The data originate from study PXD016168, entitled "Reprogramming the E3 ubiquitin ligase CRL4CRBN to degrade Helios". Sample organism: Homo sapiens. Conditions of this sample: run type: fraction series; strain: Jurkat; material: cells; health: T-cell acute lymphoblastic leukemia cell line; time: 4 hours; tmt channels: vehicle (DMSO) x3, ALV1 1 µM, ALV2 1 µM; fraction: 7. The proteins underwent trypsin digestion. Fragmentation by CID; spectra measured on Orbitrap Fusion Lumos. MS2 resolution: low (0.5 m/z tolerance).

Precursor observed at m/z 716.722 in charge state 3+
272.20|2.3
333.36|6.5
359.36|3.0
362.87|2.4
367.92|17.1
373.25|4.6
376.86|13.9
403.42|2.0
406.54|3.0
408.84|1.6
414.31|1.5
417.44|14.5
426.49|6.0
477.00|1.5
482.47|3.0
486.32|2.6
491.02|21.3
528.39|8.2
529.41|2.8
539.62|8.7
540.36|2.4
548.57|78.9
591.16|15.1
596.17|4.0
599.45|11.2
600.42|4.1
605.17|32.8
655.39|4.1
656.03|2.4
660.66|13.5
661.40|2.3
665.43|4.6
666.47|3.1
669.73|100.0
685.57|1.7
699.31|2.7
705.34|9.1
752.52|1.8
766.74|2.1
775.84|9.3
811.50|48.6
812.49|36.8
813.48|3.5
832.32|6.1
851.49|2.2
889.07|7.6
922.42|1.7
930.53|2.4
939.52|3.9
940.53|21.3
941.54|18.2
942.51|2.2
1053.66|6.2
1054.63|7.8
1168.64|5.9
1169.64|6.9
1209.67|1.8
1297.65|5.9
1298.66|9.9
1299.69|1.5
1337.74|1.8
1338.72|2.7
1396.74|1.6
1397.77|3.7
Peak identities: 272.20 y2, 333.36 b4++, 367.92 b5-H2O++, 373.25 y3, 376.86 b5++, 414.31 b2, 417.44 b6-H2O++, 426.49 b6++, 486.32 y4, 491.02 b7++, 528.39 b3, 529.41 b3 isotope, 539.62 b8-H2O++, 548.57 b8++, 599.45 y5, 600.42 y5 isotope, 605.17 b9++, 660.66 b10-H2O++, 665.43 b4, 669.73 b10++, 752.52 b5, 775.84 b12++, 811.50 y7, 851.49 b6, 940.53 y8, 1053.66 y9, 1168.64 y10, 1297.65 y11, 1337.74 b10, 1396.74 y12
Likeliest peptide: [TMT6plex]-ALNHSVEDIEPDLLTPR
ID confidence: near certain
Modifications: a TMT 6/10/11-plex tag on the N-terminus
Share of listed intensity explained: 72%
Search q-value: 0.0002
Protein: Zinc finger CCCH domain-containing protein 7A (ZC3H7A, Q8IWR0)
Protein positions: 196-212
Neutral mass: 2147.144 Da
Order not fixed by the main ion series: A1-L2, P11-D12, P16-R17